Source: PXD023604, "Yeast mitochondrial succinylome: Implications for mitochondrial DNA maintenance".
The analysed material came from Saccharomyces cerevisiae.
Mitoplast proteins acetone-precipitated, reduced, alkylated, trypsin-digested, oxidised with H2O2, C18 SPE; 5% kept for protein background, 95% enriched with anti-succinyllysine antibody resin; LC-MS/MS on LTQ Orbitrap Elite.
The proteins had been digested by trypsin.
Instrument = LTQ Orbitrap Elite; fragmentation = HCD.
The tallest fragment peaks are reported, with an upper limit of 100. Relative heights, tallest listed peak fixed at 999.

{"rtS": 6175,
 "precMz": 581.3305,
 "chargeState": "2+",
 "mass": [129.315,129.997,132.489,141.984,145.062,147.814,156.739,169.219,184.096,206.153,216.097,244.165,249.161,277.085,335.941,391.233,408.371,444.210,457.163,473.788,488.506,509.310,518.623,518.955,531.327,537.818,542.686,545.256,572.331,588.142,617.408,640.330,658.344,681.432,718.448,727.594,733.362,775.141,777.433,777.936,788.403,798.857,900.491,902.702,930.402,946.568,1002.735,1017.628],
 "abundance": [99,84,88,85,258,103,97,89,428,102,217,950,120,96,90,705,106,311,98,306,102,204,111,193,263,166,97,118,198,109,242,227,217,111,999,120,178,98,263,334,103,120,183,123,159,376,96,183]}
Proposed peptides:
* SGAK[Succinyl]TIIFPK | 99%
PTMs: succinylation on K4
Elemental formula: C54H88N12O16
Precursor mass error: +2.0 ppm
Matched intensity: 56%
Cleavages seen: 8 of 9
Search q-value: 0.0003
Protein: Lon protease homolog, mitochondrial (PIM1, P36775)
Residues: 1065-1074
Species: Saccharomyces cerevisiae
Precursor neutral mass: 1160.646 Da
Order not fixed by the main ion series: P9-K10
Peak identities: y2 244.165, y3 391.233, y5 617.408, y6 718.448, y7 946.568, y7(2+) 473.788, y8(2+) 509.310, y9(2+) 537.818, b2 145.062, b3 216.097, b4 444.210, b5 545.256, b6 658.344, b6-H2O 640.330, b8-H2O 900.491, precursor-H2O(2+) 572.331